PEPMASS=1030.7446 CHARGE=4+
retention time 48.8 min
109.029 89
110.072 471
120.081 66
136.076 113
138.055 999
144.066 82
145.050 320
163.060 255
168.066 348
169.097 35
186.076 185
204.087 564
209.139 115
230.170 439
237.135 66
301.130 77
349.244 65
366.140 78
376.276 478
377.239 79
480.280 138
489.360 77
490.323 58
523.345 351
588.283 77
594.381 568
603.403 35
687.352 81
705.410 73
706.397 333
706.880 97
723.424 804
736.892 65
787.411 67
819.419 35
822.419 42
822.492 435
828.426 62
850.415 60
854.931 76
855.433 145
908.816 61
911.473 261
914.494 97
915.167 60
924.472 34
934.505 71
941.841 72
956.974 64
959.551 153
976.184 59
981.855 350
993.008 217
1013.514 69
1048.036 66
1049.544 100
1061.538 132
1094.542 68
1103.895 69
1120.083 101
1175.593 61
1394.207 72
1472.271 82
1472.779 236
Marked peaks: y1 (376.28), y2 (523.35), y3 (594.38), y4 (723.42), y5 (822.49), y6 (959.55), y6++ (480.28), b1 (377.24), b2 (490.32), b4 (706.40), b6 (934.51), y4-H2O (705.41), a1 (349.24), oxonium HexNAc fragment (138.06), oxonium HexNAc fragment (144.07), oxonium HexNAc-2H2O (168.07), oxonium HexNAc-H2O (186.08), oxonium HexNAc (204.09), oxonium HexHexNAc (366.14), Y2++++ (787.41), Y1+++ (981.86), Y2+++ (1049.54), Y1++ (1472.27), int. HV-CO (209.14), int. HV (237.14), int. YH (301.13), imm(H) (110.07), imm(F) (120.08), imm(Y) (136.08), whole tag (230.17), Y1++ isotope (1472.78)
Possible identities:
- (tmt)-FLTDVERN(HexNAc2Hex6)ETALYHVEAFK(tmt) with an M+1 precursor (strong, 90%)
Monoisotopic mass: 4117.9395 Da
Bond coverage: 10 of 18
Order not shown by the fragments: T3-D4, V5-E6, R7-Y13

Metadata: Organism: Mus musculus. Recorded for this sample: strain: C57BL/6 background; material: tibialis anterior muscle; health: mixed: healthy and Duchenne muscular dystrophy models; multiplexed genotypes: wild type, mdx, mdx52 (3 mice each); fraction: IEF fraction 71. Digestion protease: trypsin. Setup: Q Exactive, HCD.